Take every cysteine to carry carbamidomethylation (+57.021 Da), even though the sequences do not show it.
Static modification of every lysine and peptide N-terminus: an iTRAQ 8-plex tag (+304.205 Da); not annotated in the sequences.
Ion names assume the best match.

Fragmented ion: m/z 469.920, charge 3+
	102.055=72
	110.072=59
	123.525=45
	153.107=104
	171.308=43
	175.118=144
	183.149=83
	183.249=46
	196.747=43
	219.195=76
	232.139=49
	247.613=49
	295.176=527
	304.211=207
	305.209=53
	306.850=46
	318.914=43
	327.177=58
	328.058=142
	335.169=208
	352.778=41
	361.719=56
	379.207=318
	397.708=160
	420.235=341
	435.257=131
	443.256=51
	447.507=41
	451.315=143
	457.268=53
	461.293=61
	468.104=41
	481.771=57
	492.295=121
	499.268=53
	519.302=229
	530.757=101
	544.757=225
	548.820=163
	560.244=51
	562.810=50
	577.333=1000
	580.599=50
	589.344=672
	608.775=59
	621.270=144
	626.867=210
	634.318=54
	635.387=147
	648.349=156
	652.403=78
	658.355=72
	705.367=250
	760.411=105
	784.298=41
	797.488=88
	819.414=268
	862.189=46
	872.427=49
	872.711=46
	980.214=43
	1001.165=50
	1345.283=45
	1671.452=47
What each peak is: 589.344 y5+; 295.176 y5++; 420.235 b1+; 379.207 y3+; 819.414 b5+; 705.367 b4+; 519.302 b2+; 648.349 b3+; 175.118 y1+; 492.295 y4+; 760.411 y7+; 102.055 imm E; 305.209 whole tag; 232.139 y2+; 872.427 y8-NH3+
Likeliest peptide: DVEGNPIFGR [firm, 99%]
Chemical formula: C55[13C]7H98N17[15N]O19
Explained intensity: 40%
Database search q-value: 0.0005
Precursor neutral mass: 1406.738 Da

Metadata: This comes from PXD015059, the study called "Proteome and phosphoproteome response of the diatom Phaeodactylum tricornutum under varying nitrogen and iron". Sample origin: Phaeodactylum tricornutum. Conditions of this sample: material: cells. Cleaved with trypsin. The instrument in this experiment was LTQ Orbitrap Velos.